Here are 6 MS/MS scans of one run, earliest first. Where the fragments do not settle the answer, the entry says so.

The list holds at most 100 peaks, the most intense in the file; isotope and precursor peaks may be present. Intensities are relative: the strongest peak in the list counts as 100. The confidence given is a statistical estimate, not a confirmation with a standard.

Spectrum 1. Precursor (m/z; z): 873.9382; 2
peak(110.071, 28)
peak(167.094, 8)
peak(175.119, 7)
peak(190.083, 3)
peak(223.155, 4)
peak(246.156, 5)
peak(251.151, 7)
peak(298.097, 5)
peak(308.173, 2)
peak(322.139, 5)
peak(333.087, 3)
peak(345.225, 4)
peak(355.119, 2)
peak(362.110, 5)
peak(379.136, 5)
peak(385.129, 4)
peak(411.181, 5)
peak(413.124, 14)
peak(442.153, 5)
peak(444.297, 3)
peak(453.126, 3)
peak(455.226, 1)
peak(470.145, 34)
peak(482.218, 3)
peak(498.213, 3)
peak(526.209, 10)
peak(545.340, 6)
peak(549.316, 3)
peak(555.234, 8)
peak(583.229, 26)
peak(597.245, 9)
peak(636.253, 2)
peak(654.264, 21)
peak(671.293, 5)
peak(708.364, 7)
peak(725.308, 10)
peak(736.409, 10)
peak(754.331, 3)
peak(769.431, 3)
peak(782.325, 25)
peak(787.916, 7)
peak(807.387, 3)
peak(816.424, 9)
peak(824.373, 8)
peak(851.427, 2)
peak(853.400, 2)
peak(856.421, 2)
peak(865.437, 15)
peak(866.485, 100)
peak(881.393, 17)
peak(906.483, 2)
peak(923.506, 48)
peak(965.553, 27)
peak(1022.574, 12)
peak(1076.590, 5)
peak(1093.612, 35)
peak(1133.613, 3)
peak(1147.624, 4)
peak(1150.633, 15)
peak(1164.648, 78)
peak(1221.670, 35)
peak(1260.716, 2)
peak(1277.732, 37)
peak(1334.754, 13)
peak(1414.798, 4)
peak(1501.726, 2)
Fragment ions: 175.119 y1; 246.156 y2; 345.225 y3; 444.297 y4; 545.340 y5; 769.431 y7; 866.485 y8; 965.553 y9; 1093.612 y10; 1164.648 y11; 1277.732 y12; 1414.798 y13; 787.916 y14++; 333.087 b2; 470.145 b3; 583.229 b4; 654.264 b5; 782.325 b6; 881.393 b7; 1501.726 b13; 1076.590 y10-NH3; 1147.624 y11-NH3; 1260.716 y12-NH3; 636.253 b5-H2O; 442.153 a3; 555.234 a4; 754.331 a6; 853.400 a7; 223.155 int. HL-CO; 251.151 int. HL; 298.097 int. C(+57.02)H; 411.181 int. C(+57.02)HL; 482.218 int. C(+57.02)HLA; 110.071 imm(H)
Top candidate: (+57.02)-DC(+57.02)HLAQVPSHTVVAR [about even] or DC(+57.02)H(+57.02)LAQVPSHTVVAR [less likely] or D(+57.02)C(+57.02)HLAQVPSHTVVAR [less likely]
Too few site-determining ions to place the modification firmly.
Neutral mass: 1745.862 Da

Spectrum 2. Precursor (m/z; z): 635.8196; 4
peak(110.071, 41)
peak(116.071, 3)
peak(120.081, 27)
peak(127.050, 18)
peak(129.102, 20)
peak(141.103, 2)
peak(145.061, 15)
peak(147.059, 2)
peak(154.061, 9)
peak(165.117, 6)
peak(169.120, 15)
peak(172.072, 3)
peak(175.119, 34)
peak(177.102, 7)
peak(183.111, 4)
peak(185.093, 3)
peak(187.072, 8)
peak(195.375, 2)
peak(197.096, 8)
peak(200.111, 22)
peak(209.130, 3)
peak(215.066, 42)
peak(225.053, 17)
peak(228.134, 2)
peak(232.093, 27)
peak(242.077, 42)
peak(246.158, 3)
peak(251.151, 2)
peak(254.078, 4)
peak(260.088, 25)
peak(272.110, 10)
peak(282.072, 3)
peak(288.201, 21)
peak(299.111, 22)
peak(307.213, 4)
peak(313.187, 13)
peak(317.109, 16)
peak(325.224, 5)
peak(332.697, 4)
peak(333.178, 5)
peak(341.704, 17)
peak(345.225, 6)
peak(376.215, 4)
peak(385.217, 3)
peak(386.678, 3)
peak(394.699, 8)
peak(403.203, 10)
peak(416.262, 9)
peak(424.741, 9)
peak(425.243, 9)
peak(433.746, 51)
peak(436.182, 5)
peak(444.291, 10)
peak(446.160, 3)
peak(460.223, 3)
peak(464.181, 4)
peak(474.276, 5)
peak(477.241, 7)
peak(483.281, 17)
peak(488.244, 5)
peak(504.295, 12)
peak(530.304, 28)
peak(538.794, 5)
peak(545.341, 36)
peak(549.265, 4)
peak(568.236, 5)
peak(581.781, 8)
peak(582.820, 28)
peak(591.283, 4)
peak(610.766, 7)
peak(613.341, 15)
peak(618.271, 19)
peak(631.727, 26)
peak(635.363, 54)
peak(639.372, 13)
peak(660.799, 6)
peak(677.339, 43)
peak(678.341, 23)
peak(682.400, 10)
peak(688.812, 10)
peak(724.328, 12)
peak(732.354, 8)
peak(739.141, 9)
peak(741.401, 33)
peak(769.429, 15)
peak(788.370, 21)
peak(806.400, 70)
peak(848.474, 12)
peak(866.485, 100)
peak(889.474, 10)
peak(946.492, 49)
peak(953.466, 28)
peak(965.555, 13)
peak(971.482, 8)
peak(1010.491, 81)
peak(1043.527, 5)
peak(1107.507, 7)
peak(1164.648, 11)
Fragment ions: 175.119 y1; 246.158 y2; 345.225 y3; 444.291 y4; 545.341 y5; 682.400 y6; 341.704 y6++; 769.429 y7; 385.217 y7++; 866.485 y8; 433.746 y8++; 965.555 y9; 483.281 y9++; 1164.648 y11; 639.372 y12++; 325.224 b3; 732.354 b6; 488.244 b8++; 688.812 b11++; 724.328 b12++; 591.283 b15+++; 332.697 y6-H2O++; 376.215 y7-H2O++; 848.474 y8-H2O; 424.741 y8-H2O++; 474.276 y9-H2O++; 538.794 y10-NH3++; 209.130 b2-NH3; 307.213 b3-H2O; 313.187 int. LAQ; 110.071 imm(H); 425.243 y8-H2O++ M+1
Top candidate: KPVDEYKDC(+47.98)HLAQVPSHTVVAR [highly likely]
Precursor mass error: +0.1 ppm
Cleavages seen: 15 of 21
Neutral mass: 2539.249 Da

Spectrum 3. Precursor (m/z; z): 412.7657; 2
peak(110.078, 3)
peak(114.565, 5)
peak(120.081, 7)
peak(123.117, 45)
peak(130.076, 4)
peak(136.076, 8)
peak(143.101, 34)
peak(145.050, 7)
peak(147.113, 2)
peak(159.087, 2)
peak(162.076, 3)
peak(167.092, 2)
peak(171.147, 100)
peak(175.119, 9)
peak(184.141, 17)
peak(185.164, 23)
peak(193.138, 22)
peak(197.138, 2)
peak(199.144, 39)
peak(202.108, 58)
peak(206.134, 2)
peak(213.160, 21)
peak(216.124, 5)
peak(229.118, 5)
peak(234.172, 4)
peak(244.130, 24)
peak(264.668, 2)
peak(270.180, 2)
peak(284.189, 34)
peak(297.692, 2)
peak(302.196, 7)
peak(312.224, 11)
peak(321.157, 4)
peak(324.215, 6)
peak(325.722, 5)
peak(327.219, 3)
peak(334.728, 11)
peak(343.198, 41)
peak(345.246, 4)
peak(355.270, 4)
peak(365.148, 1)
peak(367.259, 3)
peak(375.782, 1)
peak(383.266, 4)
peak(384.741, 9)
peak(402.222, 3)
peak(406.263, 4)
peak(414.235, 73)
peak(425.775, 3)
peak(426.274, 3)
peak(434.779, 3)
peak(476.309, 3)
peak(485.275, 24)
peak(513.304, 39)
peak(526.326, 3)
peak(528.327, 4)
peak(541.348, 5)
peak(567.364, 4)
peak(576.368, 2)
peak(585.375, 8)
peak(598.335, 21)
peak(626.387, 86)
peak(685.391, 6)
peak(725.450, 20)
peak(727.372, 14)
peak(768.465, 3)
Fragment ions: 147.113 y1; 244.130 y2; 343.198 y3; 513.304 y5; 626.387 y6; 725.450 y7; 199.144 b2; 312.224 b3; 171.147 a2; 185.164 int. VL-CO; 213.160 int. VL; 270.180 int. VAV; 383.266 int. VLVA
Top candidate: VVLVAVD(-18.01)K [highly likely]
Precursor mass error: +0.1 ppm
Cleavages seen: 6 of 7
Neutral mass: 823.517 Da

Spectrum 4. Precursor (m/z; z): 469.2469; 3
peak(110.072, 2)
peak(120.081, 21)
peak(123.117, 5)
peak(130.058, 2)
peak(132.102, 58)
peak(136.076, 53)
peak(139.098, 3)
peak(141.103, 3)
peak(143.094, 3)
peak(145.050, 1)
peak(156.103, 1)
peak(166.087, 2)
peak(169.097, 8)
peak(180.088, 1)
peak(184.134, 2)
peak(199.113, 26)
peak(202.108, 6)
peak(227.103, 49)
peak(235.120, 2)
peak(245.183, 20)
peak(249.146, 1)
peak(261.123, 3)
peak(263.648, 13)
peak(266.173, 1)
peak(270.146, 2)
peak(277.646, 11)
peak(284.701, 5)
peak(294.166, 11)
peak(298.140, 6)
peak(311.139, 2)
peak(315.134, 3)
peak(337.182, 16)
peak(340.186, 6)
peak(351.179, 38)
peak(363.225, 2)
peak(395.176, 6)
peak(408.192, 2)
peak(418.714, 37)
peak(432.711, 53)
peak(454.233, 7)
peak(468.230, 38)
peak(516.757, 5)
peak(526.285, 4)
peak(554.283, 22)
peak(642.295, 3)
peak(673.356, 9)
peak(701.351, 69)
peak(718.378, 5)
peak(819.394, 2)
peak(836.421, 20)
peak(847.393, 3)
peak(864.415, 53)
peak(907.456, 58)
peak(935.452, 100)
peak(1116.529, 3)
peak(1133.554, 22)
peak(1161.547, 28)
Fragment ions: 132.102 y1; 245.183 y2; 294.166 b2; 554.283 b4; 277.646 b4++; 701.351 b5; 351.179 b5++; 864.415 b6; 432.711 b6++; 935.452 b7; 516.757 b8++; 1161.547 b9; 847.393 b6-NH3; 266.173 a2; 363.225 a3; 526.285 a4; 673.356 a5; 836.421 a6; 907.456 a7; 1133.554 a9; 141.103 int. AP-CO; 169.097 int. AP; 227.103 int. PE; 235.120 int. HP; 261.123 int. PY; 298.140 int. APE; 311.139 int. YF; 340.186 int. PEL; 408.192 int. PYF; 642.295 int. PYFYA; 110.072 imm(H); 120.081 imm(F); 136.076 imm(Y)
Top candidate: RHPYFYAPELL [almost certain]
Precursor mass error: -0.1 ppm
Cleavages seen: 8 of 10
Neutral mass: 1404.719 Da

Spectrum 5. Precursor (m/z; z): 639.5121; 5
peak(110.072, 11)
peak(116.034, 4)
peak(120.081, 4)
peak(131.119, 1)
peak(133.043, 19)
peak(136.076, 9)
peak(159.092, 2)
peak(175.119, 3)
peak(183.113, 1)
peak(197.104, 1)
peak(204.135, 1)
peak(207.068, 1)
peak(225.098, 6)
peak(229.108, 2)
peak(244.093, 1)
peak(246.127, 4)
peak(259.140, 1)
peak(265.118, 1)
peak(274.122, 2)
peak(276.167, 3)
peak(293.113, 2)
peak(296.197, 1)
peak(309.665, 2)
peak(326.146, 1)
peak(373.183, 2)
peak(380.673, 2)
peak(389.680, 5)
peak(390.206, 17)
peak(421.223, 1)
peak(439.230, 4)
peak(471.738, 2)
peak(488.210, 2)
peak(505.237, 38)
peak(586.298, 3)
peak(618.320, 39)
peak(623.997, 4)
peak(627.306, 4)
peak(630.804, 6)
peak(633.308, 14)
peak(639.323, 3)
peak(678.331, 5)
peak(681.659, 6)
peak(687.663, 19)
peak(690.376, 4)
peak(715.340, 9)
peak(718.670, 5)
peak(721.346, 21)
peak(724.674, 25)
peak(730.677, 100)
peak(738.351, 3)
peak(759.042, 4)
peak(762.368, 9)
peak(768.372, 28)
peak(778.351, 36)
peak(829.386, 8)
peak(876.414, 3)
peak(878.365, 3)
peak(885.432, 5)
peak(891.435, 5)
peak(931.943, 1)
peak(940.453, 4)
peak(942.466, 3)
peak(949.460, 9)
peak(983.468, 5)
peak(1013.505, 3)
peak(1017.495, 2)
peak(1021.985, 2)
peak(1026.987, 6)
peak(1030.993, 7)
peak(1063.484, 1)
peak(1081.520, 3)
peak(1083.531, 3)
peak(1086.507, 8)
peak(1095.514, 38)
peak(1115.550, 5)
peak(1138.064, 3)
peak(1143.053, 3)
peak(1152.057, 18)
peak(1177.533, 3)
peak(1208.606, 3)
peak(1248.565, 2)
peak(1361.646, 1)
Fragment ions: 175.119 y1; 276.167 y2; 390.206 y3; 505.237 y4; 618.320 y5; 309.665 y5++; 778.351 y6; 389.680 y6++; 891.435 y7; 225.098 b2; 326.146 b3; 439.230 b4; 586.298 b5; 715.340 b6; 829.386 b7; 942.466 b8; 471.738 b8++; 1013.505 b9; 885.432 b15++; 949.460 b16++; 633.308 b16+++; 1030.993 b17++; 687.663 b17+++; 1095.514 b18++; 730.677 b18+++; 1152.057 b19++; 768.372 b19+++; 1208.606 b20++; 259.140 y2-NH3; 373.183 y3-NH3; 488.210 y4-NH3; 380.673 y6-H2O++; 1115.550 y9-H2O; 421.223 b4-H2O; 940.453 b16-H2O++; 1021.985 b17-H2O++; 1086.507 b18-H2O++; 1143.053 b19-H2O++; 197.104 a2; 244.093 int. EN; 246.127 int. LC(+57.02)-CO; 265.118 int. YE-CO; 274.122 int. LC(+57.02); 293.113 int. YE; 110.072 imm(H); 120.081 imm(F); 133.043 imm(C(cam)); 136.076 imm(Y)
Top candidate: HSTIFENLANK(+57.02)ADRDQYELLC(+57.02)LDNTR [about even] or HSTIFENLANKADRD(+57.02)QYELLC(+57.02)LDNTR [less likely] or HSTIFENLANKAD(+57.02)RDQYELLC(+57.02)LDNTR [less likely]
Too few site-determining ions to place the modification firmly.
Neutral mass: 3192.524 Da

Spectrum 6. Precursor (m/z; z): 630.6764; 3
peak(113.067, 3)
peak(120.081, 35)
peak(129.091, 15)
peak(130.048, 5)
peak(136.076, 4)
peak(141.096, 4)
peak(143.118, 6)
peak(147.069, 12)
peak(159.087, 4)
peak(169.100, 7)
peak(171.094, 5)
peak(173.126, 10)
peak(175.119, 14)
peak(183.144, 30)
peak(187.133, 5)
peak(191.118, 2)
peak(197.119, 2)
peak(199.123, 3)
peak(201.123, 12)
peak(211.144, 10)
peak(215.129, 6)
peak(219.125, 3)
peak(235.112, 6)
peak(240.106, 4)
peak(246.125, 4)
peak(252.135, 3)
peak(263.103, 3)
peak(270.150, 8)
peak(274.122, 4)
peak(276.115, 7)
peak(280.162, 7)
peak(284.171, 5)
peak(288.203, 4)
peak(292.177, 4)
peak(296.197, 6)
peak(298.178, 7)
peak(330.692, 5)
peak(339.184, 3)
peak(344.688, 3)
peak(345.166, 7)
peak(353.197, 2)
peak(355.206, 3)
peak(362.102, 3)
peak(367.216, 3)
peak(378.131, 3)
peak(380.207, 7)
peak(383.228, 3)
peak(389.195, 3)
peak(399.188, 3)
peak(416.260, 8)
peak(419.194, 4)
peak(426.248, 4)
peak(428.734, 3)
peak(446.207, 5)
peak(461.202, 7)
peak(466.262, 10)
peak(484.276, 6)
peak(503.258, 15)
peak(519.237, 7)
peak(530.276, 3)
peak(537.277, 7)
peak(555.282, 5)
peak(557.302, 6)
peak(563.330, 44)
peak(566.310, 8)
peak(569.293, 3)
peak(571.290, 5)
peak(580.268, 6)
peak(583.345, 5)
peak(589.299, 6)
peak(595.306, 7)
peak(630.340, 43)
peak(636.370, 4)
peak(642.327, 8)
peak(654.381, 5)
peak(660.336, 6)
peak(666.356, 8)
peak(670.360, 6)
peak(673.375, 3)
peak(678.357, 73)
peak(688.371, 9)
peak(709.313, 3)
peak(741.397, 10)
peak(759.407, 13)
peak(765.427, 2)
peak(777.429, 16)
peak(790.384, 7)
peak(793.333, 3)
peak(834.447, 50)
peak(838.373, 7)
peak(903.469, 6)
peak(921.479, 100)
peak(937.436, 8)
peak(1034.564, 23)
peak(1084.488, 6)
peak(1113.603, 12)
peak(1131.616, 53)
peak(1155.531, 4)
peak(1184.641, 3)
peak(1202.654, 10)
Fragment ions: 175.119 y1; 288.203 y2; 416.260 y3; 563.330 y4; 678.357 y5; 777.429 y6; 834.447 y7; 921.479 y8; 1034.564 y9; 1131.616 y10; 566.310 y10++; 1202.654 y11; 201.123 b2; 589.299 b5; 688.371 b6; 759.407 b7; 1113.603 b11; 380.207 y6-H2O++; 903.469 y8-H2O; 557.302 y10-H2O++; 1184.641 y11-H2O; 296.197 b3-H2O; 571.290 b5-H2O; 670.360 b6-H2O; 741.397 b7-H2O; 173.126 a2; 211.144 int. PL; 263.103 int. DF; 274.122 int. C(+71.04)V; 298.178 int. PLS; 419.194 int. GVDF; 446.207 int. TC(+71.04)VA; 569.293 int. PLSGVD; 120.081 imm(F)
Top candidate: VTLTC(+71.04)VAPLSGVDFQLR [more likely than not]
Neutral mass: 1889.007 Da

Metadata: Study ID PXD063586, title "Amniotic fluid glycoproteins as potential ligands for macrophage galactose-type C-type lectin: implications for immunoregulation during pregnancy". The sample was taken from Homo sapiens. Conditions of this sample: material: amniotic fluid. Peptides were generated by digestion with trypsin. Data were collected on Orbitrap Exploris 480.